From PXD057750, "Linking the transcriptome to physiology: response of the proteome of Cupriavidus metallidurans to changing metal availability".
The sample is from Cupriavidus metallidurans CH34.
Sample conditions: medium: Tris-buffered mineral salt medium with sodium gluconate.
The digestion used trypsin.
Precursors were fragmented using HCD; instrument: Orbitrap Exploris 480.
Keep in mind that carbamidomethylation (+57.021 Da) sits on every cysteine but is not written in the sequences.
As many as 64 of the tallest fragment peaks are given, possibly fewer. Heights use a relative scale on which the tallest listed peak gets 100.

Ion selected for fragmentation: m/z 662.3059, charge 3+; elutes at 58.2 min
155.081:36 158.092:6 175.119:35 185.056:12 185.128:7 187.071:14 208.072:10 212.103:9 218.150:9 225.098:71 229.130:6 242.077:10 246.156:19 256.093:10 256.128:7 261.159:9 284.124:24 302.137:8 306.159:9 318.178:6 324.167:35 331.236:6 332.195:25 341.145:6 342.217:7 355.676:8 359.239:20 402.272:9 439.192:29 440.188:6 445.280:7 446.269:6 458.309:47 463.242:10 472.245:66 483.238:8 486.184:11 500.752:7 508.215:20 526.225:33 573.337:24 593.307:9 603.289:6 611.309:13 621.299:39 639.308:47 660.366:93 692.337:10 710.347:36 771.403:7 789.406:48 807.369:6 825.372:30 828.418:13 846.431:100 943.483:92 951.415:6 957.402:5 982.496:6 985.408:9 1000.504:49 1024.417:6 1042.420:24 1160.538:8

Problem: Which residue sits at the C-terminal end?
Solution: It is arginine (R).

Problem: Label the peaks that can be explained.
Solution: 175.119 -> y1, 246.156 -> y2, 359.239 -> y3, 458.309 -> y4, 573.337 -> y5, 660.366 -> y6, 789.406 -> y7, 846.431 -> y8, 943.483 -> y9, 472.245 -> y9(2+), 1000.504 -> y10, 500.752 -> y10(2+), 1160.538 -> y11, 225.098 -> b2, 324.167 -> b3, 439.192 -> b4, 526.225 -> b5, 639.308 -> b6, 710.347 -> b7, 355.676 -> b7(2+), 825.372 -> b8, 985.408 -> b9, 1042.420 -> b10, 158.092 -> y1-17, 229.130 -> y2-17, 342.217 -> y3-17, 771.403 -> y7-18, 828.418 -> y8-18, 463.242 -> y9-18(2+), 982.496 -> y10-18, 306.159 -> b3-18, 508.215 -> b5-18, 621.299 -> b6-18, 692.337 -> b7-18, 807.369 -> b8-18, 1024.417 -> b10-18, 957.402 -> a9, 155.081 -> int. GP, 185.128 -> int. LA, 187.071 -> int. AD, 212.103 -> int. GPG, 284.124 -> int. PGE, 302.137 -> int. VDS, 341.145 -> int. GPGE, 486.184 -> int. PGESD

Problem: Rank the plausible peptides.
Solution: SHVDSLADCGPGESDVLAR, probability 99%

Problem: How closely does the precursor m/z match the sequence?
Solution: The computed m/z is 662.3058; the error is therefore +0.1 ppm.